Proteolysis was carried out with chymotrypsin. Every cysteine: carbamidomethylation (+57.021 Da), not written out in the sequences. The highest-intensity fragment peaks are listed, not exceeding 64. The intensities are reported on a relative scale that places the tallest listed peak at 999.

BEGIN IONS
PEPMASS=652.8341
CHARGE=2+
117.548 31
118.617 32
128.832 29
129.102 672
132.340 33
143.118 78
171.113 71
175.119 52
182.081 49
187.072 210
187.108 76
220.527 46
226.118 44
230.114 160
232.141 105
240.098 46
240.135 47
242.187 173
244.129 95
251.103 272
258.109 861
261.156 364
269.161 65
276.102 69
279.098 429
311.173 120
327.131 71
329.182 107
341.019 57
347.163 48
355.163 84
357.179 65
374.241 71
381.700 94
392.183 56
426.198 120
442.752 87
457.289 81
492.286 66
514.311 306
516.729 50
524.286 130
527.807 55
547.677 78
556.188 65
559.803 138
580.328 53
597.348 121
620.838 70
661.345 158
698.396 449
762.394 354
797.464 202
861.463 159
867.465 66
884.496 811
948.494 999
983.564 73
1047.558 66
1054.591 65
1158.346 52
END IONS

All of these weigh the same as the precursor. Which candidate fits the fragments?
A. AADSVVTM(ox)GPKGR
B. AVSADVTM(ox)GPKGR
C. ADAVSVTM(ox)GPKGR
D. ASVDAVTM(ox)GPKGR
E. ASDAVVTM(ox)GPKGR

C fits best.

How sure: secure
Assignments:
175.119,y1
232.141,y2
457.289,y4
514.311,y5
661.345,y6
762.394,y7
381.700,y7²⁺
861.463,y8
948.494,y9
1047.558,y10
524.286,y10²⁺
559.803,y11²⁺
187.072,b2
258.109,b3
357.179,b4
597.348,y6-CH4SO
698.396,y7-CH4SO
797.464,y8-CH4SO
884.496,y9-CH4SO
983.564,y10-CH4SO
492.286,y10-CH4SO²⁺
527.807,y11-CH4SO²⁺
240.098,b3-H2O
426.198,b5-H2O
230.114,a3
329.182,a4
620.838,prec-CH4SO²⁺
143.118,AV-CO internal
171.113,AV internal
187.108,VS internal